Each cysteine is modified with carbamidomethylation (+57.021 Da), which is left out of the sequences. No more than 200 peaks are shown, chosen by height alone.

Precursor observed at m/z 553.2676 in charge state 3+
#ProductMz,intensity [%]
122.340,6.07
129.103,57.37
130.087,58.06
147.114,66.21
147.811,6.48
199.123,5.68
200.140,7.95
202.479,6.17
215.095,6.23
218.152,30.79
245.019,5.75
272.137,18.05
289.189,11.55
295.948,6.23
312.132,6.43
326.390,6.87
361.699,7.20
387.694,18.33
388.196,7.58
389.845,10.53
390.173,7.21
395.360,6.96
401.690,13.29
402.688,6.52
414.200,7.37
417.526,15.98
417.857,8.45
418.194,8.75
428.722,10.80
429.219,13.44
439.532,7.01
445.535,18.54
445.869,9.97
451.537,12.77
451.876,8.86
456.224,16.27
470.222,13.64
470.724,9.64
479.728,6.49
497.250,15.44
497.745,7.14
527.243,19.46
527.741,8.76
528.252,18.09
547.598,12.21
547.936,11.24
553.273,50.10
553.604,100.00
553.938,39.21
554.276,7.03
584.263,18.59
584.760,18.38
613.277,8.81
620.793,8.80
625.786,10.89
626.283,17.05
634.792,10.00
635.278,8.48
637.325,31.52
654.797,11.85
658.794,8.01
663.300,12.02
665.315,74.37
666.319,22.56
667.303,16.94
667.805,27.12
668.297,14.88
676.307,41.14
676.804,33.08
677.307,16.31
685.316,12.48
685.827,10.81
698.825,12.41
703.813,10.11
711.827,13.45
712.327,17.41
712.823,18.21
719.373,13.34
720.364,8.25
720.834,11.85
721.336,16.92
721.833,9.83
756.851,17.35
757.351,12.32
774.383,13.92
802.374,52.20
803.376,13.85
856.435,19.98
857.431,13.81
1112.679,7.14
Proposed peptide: RDQQHHHNNTTAAK (confidence 99%)
Chemical formula: C66H104N28O23
Calculated mass: 1656.7829 Da
Precursor mass error: -1.2 ppm
Backbone bonds with an ion: 10 of 13
Source protein: Ankyrin repeat domain-containing protein 17 isoform X1 (LOC113496677, A0A7E5VUF2)
Position in protein: 1201-1214
Taxon: Trichoplusia ni
Precursor neutral mass: 1656.781 Da
Order taken from the database: R1-D2, Q3-H5
Peak labels: 129.103 y1-H2O, 130.087 y1-NH3, 147.114 y1, 200.140 y2-H2O, 218.152 y2, 272.137 b2, 289.189 y3, 401.690 b6^2, 428.722 y8^2, 470.222 b7^2, 470.724 b7^2 iso1, 497.250 y9^2, 527.243 b8^2, 527.741 b8^2 iso1, 547.598 parent-NH3^3, 547.936 parent-NH3^3 iso1, 553.273 parent^3, 584.263 b9^2, 584.760 b9^2 iso1, 625.786 b10-H2O^2, 626.283 b10-NH3^2, 634.792 b10^2, 637.325 a5, 665.315 b5, 666.319 b5 iso1, 676.307 b11-H2O^2, 676.804 b11-H2O^2 iso1, 677.307 b11-H2O^2 iso2, 685.316 b11^2, 711.827 b12-H2O^2, 712.327 b12-H2O^2 iso1, 712.823 b12-H2O^2 iso2, 719.373 y7, 720.834 b12^2, 721.336 b12^2 iso1, 721.833 b12^2 iso2, 774.383 a6, 802.374 b6, 803.376 b6 iso1, 856.435 y8, 857.431 y8 iso1

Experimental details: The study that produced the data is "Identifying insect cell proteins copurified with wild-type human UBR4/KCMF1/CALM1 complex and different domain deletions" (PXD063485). Sample source (organism): Trichoplusia ni. Sample details: strain: High Five cells; material: purified recombinant human UBR4/KCMF1/CALM1 complex with copurified insect proteins; extract: HisTrap affinity and size-exclusion purification. Digestion: trypsin. MS2 spectra: HCD, acquired on Orbitrap Exploris 480.